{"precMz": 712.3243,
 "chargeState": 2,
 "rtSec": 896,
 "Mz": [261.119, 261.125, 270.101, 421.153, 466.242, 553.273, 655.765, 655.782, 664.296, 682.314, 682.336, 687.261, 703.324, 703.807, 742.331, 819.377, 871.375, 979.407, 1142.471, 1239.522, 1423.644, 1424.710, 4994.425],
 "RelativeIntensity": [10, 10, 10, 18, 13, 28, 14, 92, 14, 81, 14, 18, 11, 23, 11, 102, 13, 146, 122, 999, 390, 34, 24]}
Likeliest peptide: LAPYC(+57.02)HESYQR - 0.99
PTMs: carbamidomethylation on C5 | Formula: C62H90N18O19S | Precursor mass error: -0.7 ppm | Matched intensity: 95% | Cleavages seen: 8 of 10 | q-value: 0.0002 | Precursor neutral mass: 1422.634 Da | Order taken from the database: Y9-R11
Marked peaks:
261.125	int PY
421.153	int PYC(+57.02)
466.242	y3
553.273	y4
655.782	y10(2+)
682.314	y5
687.261	int PYC(+57.02)HE
703.324	prec-H2O(2+)
703.807	prec-NH3(2+)
742.331	b6
819.377	y6
871.375	b7
979.407	y7
1142.471	y8
1239.522	y9
1423.644	prec

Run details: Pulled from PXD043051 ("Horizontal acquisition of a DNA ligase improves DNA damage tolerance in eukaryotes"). This one is from Adineta vaga. Recorded for this sample: material: whole animal soluble protein extract. Protease: trypsin. Instrument for these spectra: timsTOF Pro.